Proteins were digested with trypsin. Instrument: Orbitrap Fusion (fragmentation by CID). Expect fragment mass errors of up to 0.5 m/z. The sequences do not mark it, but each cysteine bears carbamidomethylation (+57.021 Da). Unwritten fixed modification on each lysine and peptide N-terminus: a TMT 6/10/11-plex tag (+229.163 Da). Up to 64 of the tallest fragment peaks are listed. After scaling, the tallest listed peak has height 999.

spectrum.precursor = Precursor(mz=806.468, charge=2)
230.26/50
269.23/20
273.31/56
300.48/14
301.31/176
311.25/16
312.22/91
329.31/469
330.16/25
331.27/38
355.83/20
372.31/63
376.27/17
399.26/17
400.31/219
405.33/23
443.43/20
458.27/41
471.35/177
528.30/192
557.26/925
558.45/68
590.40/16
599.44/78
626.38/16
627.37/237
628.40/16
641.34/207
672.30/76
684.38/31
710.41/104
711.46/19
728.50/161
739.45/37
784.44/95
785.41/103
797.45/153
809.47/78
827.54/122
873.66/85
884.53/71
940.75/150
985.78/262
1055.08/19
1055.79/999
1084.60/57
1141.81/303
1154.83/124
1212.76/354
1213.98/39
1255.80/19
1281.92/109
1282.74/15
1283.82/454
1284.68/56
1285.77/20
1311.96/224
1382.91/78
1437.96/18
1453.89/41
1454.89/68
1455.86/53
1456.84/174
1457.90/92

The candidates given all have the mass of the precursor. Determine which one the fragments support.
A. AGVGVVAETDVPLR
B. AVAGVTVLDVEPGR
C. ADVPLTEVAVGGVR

AVAGVTVLDVEPGR, labeled B.

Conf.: near certain, 99%
Peak annotations: 1055.79 b(9) | 557.26 y(5) | 329.31 y(3) | 1283.82 b(11) | 1212.76 y(12) | 1141.81 y(11) | 985.78 y(9) | 627.37 b(5) | 1311.96 y(13) | 400.31 b(2) | 528.30 b(4) | 471.35 b(3) | 301.31 b(1) | 728.50 b(6) | 797.45 precursor-H2O 2+ | 940.75 b(8) | 1154.83 b(10) | 827.54 b(7) | 710.41 b(6)-H2O | 785.41 y(7) | 312.22 y(3)-NH3 | 809.47 b(7)-H2O | 599.44 a(5) | 672.30 y(6) | 884.53 y(8) | 558.45 y(5) M+1 | 372.31 a(2) | 1084.60 y(10) | 273.31 a(1) | 1284.68 b(11) M+1 | 458.27 y(4) | 443.43 a(3) | 711.46 b(6)-H2O M+1 | 1437.96 b(13) | 628.40 b(5) M+1